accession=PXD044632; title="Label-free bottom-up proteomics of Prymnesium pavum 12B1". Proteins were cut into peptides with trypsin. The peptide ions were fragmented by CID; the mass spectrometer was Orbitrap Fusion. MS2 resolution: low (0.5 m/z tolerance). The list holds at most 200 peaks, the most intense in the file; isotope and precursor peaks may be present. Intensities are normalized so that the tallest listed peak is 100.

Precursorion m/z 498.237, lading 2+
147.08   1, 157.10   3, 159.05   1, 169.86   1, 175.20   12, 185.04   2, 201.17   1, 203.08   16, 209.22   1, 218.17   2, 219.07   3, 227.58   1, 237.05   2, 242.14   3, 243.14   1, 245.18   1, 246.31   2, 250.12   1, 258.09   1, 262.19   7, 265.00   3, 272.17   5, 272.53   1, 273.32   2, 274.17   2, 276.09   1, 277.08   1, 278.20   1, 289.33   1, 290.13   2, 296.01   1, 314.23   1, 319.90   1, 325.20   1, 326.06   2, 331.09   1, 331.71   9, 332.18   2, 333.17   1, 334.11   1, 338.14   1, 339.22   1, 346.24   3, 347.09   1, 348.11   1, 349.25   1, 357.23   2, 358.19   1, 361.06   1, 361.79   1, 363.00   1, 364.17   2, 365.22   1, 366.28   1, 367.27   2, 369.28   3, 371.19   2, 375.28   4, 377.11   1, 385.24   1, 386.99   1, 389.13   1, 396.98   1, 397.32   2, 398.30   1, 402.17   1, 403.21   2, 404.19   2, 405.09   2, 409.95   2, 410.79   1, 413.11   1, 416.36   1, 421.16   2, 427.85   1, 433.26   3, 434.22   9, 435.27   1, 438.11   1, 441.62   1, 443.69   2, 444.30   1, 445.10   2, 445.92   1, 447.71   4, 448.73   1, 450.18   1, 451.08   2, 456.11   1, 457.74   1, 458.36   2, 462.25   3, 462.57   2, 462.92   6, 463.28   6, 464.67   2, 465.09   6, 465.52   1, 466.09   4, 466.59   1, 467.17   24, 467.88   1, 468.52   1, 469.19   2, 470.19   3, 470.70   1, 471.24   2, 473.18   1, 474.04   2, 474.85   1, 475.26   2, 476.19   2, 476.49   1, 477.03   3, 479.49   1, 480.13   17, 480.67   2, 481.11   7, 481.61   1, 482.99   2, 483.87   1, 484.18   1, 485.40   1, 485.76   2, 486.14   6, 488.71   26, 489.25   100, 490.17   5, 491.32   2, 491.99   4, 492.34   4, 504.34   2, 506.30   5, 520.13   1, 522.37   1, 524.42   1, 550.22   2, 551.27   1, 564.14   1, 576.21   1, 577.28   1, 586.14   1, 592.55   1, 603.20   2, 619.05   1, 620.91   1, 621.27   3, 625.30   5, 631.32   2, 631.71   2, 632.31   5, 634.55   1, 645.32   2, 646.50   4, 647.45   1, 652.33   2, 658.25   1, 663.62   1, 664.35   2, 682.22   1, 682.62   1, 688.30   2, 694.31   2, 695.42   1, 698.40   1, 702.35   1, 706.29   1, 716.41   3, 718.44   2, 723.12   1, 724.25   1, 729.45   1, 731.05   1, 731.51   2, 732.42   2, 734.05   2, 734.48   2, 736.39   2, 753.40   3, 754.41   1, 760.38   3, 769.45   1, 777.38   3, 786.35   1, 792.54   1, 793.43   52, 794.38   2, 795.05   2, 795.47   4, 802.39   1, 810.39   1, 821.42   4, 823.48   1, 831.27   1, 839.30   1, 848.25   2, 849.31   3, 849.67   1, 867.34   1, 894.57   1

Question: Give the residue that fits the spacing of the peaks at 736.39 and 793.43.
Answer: Peak-to-peak difference 57.04; matches glycine (G), residue mass 57.02.

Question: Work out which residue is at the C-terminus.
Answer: Lysine, i.e. K.

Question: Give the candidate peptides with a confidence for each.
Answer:
- TTGDM[+15.9949]VLDK (99%)

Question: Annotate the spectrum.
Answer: 175.20 -> a2, 203.08 -> b2, 242.14 -> b3-H2O, 262.19 -> y2, 489.25 -> parent-H2O²⁺, 716.41 -> b7-H2O, 736.39 -> y6, 793.43 -> y7, 794.38 -> y7+i, 821.42 -> a8, 849.31 -> b8